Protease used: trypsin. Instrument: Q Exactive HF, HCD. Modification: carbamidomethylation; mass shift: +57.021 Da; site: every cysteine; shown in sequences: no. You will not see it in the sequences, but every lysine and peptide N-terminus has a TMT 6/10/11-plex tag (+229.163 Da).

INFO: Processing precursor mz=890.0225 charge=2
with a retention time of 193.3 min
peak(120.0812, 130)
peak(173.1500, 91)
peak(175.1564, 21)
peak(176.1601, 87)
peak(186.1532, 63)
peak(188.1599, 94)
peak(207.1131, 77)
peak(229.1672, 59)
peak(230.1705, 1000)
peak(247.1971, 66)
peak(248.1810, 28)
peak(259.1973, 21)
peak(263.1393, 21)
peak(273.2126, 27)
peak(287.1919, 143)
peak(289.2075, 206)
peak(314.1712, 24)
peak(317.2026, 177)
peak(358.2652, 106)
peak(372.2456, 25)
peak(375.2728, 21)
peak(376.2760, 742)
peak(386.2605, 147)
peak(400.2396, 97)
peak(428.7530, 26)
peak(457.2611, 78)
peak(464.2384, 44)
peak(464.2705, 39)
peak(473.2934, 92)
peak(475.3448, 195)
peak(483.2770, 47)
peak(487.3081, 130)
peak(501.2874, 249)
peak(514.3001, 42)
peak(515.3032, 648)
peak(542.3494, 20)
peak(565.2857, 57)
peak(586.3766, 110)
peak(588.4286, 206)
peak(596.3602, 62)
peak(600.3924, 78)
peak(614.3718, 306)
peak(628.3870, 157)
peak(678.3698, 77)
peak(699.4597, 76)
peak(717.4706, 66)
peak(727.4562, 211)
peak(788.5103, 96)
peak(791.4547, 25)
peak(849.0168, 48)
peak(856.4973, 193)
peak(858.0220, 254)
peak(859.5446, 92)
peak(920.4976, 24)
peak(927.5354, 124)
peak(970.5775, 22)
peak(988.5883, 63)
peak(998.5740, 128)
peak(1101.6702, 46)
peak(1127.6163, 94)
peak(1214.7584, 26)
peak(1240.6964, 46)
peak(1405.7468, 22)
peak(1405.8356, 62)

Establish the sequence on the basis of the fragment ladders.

Neutral precursor mass: 1778.030 Da, from m/z 890.0225 at charge 2+.

The y series goes from the C-terminus, and its starting value is water plus a proton (19.018):
y1 376.2760: +357.2582 = K(+229.16)
y2 475.3448: +99.0688 = V
y3 588.4286: +113.0838 = L/I
y4 717.4706: +129.0420 = E
y5 788.5103: +71.0397 = A
y6 859.5446: +71.0343 = A
y7 988.5883: +129.0437 = E
y8 1101.6702: +113.0819 = L/I
y9 1214.7584: +113.0882 = L/I
Subtract the last y ion from the whole peptide (MH+): 564.28 = an open gap

b ladder from the N-terminus, baseline proton = 1.007:
b1 317.2026: +316.1953 = S with the terminal +229.16
b2 464.2384: +147.0358 = M(+15.99)
b3 565.2857: +101.0473 = T
b4 678.3698: +113.0841 = L/I
b5 791.4547: +113.0849 = L/I
b6 920.4976: +129.0429 = E

Peptide matched to the spectrum: SM[Oxidation]TLLEAAELVK, computed mass 1778.027 Da. Caveat: nothing in these steps tells L from I.

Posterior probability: 99%
Labelled peaks:
m/z 230.1705: whole tag
m/z 289.2075: a1
m/z 314.1712: int(LEA)
m/z 317.2026: b1
m/z 358.2652: y1-H2O
m/z 376.2760: y1
m/z 400.2396: b2-CH4SO
m/z 464.2384: b2
m/z 475.3448: y2
m/z 501.2874: b3-CH4SO
m/z 565.2857: b3
m/z 588.4286: y3
m/z 614.3718: b4-CH4SO
m/z 678.3698: b4
m/z 699.4597: y4-H2O
m/z 717.4706: y4
m/z 727.4562: b5-CH4SO
m/z 788.5103: y5
m/z 791.4547: b5
m/z 856.4973: b6-CH4SO
m/z 858.0220: prec-CH4SO++
m/z 859.5446: y6
m/z 920.4976: b6
m/z 927.5354: b7-CH4SO
m/z 970.5775: y7-H2O
m/z 988.5883: y7
m/z 998.5740: b8-CH4SO
m/z 1101.6702: y8
m/z 1127.6163: b9-CH4SO
m/z 1214.7584: y9
m/z 1240.6964: b10-CH4SO